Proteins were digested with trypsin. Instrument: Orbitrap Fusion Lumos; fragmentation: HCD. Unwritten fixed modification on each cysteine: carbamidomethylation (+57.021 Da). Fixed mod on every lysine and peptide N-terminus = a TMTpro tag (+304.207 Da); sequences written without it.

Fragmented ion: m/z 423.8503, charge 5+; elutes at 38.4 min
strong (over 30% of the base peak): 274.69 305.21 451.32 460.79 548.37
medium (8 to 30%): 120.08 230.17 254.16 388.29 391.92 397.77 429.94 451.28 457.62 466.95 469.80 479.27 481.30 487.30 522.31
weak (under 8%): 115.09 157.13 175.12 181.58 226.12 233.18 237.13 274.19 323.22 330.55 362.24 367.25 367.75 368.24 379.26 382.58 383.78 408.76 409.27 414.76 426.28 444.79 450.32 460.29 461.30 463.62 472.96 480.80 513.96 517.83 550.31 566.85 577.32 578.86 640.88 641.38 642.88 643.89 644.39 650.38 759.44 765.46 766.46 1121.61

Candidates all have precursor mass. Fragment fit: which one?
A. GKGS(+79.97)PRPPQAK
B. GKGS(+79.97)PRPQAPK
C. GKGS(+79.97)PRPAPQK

Answer B: GKGS(+79.97)PRPQAPK.

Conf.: 0.98
Annotation: y2(2+) at 274.69, whole tag at 305.21, b1 at 362.24, b2(2+) at 397.77, b3(2+) at 426.28, y1 at 451.32, b4-H3PO4(2+) at 460.79, internal-PRPQ at 479.27, y2 at 548.37, internal-PRPQA at 550.31